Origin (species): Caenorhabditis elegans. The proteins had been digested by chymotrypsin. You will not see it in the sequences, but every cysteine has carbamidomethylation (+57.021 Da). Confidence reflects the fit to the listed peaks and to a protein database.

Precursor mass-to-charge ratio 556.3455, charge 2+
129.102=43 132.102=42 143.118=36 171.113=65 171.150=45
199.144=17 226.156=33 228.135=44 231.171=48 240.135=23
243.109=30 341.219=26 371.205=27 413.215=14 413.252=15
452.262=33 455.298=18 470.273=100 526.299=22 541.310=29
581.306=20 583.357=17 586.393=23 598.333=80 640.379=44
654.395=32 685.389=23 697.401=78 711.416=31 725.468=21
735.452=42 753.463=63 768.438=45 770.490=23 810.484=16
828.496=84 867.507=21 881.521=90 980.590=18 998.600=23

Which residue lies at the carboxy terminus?
L/I (leucine or isoleucine).

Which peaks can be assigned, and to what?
{"132.102": "y1", "143.118": "a2", "171.113": "b2", "228.135": "internal VQ", "231.171": "y2", "243.109": "internal GGQ", "341.219": "b4", "371.205": "internal GGQK", "413.252": "internal GQKV", "455.298": "internal KVQV", "526.299": "b6", "586.393": "y5", "654.395": "b7", "725.468": "a8", "735.452": "b8-H2O", "753.463": "b8", "828.496": "y8", "881.521": "b9", "980.590": "b10", "998.600": "y10"}

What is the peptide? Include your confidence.
LGIGGQKVQVL [0.99]

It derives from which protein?
Pre-mRNA-processing factor 19 (prp-19, Q10051), residues 438 to 448.